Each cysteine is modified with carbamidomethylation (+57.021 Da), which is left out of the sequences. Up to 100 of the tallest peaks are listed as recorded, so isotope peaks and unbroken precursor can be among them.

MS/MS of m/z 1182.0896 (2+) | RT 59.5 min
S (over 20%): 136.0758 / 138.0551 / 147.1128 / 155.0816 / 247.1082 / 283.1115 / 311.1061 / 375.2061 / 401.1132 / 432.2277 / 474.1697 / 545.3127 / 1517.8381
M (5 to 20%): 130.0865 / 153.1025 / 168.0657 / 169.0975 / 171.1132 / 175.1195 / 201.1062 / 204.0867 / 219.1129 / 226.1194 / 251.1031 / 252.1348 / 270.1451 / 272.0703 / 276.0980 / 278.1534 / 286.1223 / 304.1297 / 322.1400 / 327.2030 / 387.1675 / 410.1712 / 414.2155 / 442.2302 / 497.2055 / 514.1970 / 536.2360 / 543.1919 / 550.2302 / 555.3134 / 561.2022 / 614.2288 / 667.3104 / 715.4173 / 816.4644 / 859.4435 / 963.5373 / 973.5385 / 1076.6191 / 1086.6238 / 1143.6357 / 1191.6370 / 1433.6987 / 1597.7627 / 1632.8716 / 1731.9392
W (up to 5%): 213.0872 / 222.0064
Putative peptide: M[+15.9949]YYSAVDPTKDIFTGLIGPMK - firm, 99%
Elemental formula: C108H167N23O32S2 | Theoretical neutral mass: 2362.1589 Da | Precursor error: +2.4 ppm | Bonds covered: 16 of 20 | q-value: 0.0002 | Taxon: Equus caballus | Precursor neutral mass: 2362.165 Da | Order taken from the database: M1-Y2, P8-K10, G15-L16
Ions assigned: 147.1128 is y1, 278.1534 is y2, 375.2061 is y3, 432.2277 is y4, 545.3127 is y5, 715.4173 is y7, 816.4644 is y8, 963.5373 is y9, 1076.6191 is y10, 1191.6370 is y11, 1517.8381 is y14, 1632.8716 is y15, 1731.9392 is y16, 311.1061 is b2, 474.1697 is b3, 561.2022 is b4, 130.0865 is y1-NH3, 414.2155 is y4-H2O, 247.1082 is b2-CH4SO, 410.1712 is b3-CH4SO, 497.2055 is b4-CH4SO, 543.1919 is b4-H2O, 614.2288 is b5-H2O, 667.3104 is b6-CH4SO, 283.1115 is a2, 155.0816 is int. GP, 171.1132 is int. AV, 213.0872 is int. DP, 251.1031 is int. YS, 286.1223 is int. GPM, 304.1297 is int. YSA-H2O, 322.1400 is int. YSA, 327.2030 is int. PTK, 442.2302 is int. DPTK, 555.3134 is int. PTKDI, 136.0758 is imm Y

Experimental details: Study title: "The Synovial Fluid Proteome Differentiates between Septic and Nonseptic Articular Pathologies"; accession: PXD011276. Source species: Equus caballus. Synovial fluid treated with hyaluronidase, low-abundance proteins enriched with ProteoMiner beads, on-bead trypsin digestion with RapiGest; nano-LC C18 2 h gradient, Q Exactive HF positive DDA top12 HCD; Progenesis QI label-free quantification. Recorded for this sample: material: synovial fluid; health: osteochondrosis; extract: ProteoMiner low-abundance protein enrichment, on-bead tryptic digest. Protein digestion was performed with trypsin.